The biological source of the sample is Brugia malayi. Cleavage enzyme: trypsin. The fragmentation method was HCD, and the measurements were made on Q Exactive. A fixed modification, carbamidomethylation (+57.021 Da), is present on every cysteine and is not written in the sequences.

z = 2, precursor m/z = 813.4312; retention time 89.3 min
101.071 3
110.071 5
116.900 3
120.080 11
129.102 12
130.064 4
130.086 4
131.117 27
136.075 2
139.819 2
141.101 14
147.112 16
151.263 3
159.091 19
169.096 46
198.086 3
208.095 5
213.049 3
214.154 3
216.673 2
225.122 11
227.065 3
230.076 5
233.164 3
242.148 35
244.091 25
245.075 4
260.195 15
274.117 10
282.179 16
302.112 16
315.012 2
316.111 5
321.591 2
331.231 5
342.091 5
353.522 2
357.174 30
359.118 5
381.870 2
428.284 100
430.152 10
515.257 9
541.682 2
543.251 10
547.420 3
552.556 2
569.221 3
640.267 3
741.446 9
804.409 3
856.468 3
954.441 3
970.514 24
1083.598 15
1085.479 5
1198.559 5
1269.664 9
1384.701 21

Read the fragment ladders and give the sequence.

The precursor has m/z 813.4312 and charge 2+, which gives a neutral mass of 1624.848 Da.

y series, C-terminal residue first, counted from water plus a proton (19.018):
y1 147.112: +128.094 = K
y2 260.195: +113.083 = L/I
y3 331.231: +71.036 = A
y4 428.284: +97.053 = P
y(n) 741.446: +313.162 = a gap, left open
y(n) 856.468: +115.022 = D
y(n) 970.514: +114.046 = N
y(n) 1083.598: +113.084 = L/I
y(n) 1269.664: +186.066 = W
y(n) 1384.701: +115.037 = D
From the final y ion to the whole peptide (MH+): 241.15 = possibly L/I + Q (order not shown)

b series | from N-terminus | start H+ (1.007):
b2 242.148: +241.141 = possibly L/I + Q (order not shown)
b3 357.174: +115.026 = D
b4 543.251: +186.077 = W
b(n) 1085.479: +542.228 = a gap, left open
b(n) 1198.559: +113.080 = L/I

b 1085.479 plus y 741.446 differs from the neutral mass plus two protons by 200.06 = possibly A + E (order not shown)

These steps get as far as [241.141]DWLND[200.06]LPALK, leaving the gaps open. L is written for L/I.

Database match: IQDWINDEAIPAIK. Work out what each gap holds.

241.141 = IQ (calculated 241.143)
200.06 = EA (calculated 200.080)
Its calculated mass is 1624.846 Da, and the precursor gives 1624.848.

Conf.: 0.99
Peak labels: imm. Q at 101.07, y(1)-H2O at 129.10, y(1)-NH3 at 130.09, int. PA-CO at 141.10, y(1) at 147.11, imm. W at 159.09, int. PA at 169.10, a(2) at 214.15, b(2)-NH3 at 225.12, int. DE-H2O at 227.07, int. ND at 230.08, b(2) at 242.15, int. QD at 244.09, int. DE at 245.08, y(2) at 260.20, int. DW-CO at 274.12, int. AIP at 282.18, int. DW at 302.11, int. DEA at 316.11, y(3) at 331.23, b(3) at 357.17, int. NDE at 359.12, y(4) at 428.28, int. NDEA at 430.15, a(4) at 515.26, b(4) at 543.25, y(7) at 741.45, y(8) at 856.47, y(9) at 970.51, y(10) at 1083.60, b(9) at 1085.48, b(10) at 1198.56, y(11) at 1269.66, y(12) at 1384.70